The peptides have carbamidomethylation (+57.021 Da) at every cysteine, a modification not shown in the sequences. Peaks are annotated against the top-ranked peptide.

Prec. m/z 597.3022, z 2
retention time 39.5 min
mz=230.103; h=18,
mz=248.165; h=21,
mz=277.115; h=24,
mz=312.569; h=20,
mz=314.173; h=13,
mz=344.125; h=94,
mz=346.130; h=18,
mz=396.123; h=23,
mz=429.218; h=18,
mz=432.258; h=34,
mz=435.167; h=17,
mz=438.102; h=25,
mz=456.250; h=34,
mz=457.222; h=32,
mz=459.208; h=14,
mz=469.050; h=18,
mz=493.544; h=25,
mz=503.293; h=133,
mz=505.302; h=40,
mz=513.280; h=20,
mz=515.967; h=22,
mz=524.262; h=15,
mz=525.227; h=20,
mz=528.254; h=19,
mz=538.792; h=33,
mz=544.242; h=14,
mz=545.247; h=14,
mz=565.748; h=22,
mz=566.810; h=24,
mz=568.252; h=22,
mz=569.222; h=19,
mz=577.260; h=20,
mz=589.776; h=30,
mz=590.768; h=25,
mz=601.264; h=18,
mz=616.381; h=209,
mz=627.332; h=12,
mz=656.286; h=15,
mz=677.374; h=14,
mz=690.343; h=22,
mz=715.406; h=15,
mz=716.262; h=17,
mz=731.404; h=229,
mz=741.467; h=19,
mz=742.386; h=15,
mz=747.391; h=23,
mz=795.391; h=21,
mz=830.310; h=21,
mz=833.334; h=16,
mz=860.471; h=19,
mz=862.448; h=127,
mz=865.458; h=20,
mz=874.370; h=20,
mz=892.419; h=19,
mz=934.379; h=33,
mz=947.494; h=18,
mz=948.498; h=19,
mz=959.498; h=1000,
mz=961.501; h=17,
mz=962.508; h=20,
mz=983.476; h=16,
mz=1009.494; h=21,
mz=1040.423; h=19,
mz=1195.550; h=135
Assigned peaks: 432.258 y4, 503.293 y5, 616.381 y6, 731.404 y7, 862.448 y8, 959.498 y9
Peptide matches: {"FSPMDIAGISR": 0.99}
Modifications: none | Calculated monoisotopic mass: 1192.5910 Da | Bond coverage: 6 of 10 | Residues the ladder does not order: F1-S2, G8-R11

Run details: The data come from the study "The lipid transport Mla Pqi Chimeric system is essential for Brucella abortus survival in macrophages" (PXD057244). Origin (species): Brucella abortus. Recorded for this sample: material: cell lysate; extract: Strep-tag affinity pull-down of MpcA (MagStrep XT beads). Peptides were generated by digestion with trypsin. Data were collected on timsTOF Pro.